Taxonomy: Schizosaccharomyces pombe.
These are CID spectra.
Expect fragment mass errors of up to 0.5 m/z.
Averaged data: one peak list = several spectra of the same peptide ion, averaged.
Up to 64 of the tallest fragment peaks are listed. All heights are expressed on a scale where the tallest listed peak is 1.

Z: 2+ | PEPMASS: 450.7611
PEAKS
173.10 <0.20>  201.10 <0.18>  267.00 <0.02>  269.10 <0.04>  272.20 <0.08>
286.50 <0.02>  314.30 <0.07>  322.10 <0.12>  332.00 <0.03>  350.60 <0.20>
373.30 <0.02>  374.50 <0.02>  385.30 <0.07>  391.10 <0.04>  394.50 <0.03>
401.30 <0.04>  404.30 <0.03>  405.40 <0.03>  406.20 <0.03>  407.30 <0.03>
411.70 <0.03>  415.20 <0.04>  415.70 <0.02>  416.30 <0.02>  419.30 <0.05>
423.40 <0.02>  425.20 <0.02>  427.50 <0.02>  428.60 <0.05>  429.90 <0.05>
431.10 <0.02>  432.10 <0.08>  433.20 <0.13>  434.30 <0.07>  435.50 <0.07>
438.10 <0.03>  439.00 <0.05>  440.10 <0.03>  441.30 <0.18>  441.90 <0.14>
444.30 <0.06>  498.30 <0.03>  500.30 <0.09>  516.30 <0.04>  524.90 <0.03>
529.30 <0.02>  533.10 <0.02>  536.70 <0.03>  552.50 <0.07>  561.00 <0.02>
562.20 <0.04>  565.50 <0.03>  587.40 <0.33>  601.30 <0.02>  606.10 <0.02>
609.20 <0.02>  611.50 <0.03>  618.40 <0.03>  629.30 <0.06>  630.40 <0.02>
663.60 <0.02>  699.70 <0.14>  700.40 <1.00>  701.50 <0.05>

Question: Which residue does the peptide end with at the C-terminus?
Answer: Arginine (R)

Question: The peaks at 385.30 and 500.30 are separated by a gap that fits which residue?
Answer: Observed difference: 115.00. Matching residue: aspartate (D). Residue mass: 115.03.

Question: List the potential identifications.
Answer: SIISDIPR, probability 99%

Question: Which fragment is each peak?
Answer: 173.10 [a2], 201.10 [b2], 272.20 [y2], 314.30 [b3], 350.60 [y6++], 385.30 [y3], 401.30 [b4], 441.90 [precursor-H2O++], 498.30 [b5-H2O], 500.30 [y4], 516.30 [b5], 587.40 [y5], 629.30 [b6], 630.40 [b6 iso1], 700.40 [y6], 701.50 [y6 iso1]

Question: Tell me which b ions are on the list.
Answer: b2, b3, b4, b5 and b6.

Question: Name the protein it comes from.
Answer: Pyruvyl transferase 1 (pvg1, Q9UT27), residues 141 to 148.